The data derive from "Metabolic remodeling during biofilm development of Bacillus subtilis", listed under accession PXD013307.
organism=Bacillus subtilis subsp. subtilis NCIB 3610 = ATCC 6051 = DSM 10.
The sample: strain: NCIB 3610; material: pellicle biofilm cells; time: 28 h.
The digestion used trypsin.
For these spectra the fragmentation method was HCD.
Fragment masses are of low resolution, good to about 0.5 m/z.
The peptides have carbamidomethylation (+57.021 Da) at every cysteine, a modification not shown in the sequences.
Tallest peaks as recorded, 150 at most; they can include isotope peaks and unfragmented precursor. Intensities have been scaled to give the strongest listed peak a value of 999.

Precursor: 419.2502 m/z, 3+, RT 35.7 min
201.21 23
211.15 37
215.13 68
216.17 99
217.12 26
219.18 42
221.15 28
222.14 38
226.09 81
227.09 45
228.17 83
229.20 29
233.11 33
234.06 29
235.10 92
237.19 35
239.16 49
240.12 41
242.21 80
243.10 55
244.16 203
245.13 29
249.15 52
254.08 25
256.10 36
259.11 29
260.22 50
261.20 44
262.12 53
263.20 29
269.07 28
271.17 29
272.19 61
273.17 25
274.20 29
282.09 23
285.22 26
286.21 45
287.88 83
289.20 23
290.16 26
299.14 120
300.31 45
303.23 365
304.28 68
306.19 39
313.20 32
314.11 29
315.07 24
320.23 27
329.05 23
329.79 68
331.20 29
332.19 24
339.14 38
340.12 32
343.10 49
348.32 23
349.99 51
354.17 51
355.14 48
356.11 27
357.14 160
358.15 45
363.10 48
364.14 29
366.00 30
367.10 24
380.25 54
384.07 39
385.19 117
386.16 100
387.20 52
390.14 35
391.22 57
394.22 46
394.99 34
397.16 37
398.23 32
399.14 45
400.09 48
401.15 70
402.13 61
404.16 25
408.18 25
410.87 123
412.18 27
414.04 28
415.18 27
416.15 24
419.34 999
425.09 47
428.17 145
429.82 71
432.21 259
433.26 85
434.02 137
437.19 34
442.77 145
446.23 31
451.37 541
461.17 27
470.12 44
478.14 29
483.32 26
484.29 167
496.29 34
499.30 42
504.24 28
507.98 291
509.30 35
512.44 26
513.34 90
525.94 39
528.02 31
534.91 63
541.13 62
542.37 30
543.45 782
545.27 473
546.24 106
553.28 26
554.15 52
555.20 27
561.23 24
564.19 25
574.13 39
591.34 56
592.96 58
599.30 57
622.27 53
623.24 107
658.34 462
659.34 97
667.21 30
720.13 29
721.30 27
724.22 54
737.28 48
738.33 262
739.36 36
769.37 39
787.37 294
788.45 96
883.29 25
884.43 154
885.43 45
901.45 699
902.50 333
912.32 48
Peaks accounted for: 303.23: y2, 432.21: y3, 545.27: y4, 658.34: y5, 329.79: y5^2+, 787.37: y6, 901.45: y7, 451.37: y7^2+, 507.98: y8^2+, 543.45: y9^2+, 242.21: b3, 235.10: b5^2+, 385.19: y6-H2O^2+, 884.43: y7-NH3, 226.09: b5-H2O^2+, 433.26: y3 M+1, 546.24: y4 M+1, 659.34: y5 M+1, 788.45: y6 M+1, 885.43: y7-NH3 M+1, 902.50: y7 M+1
Peptide call: AVAINELIEKR
Conf.: 0.99
Not ruled out: none in contention
Mods: none | Theoretical neutral mass: 1254.7296 Da | Mass error: -0.6 ppm | Cleavages seen: 8 of 10 | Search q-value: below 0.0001 | Protein match: Octanoyltransferase LipM (lipM, P54511) | Position in protein: 216-226 | Order not fixed by the main ion series: A1-V2, K10-R11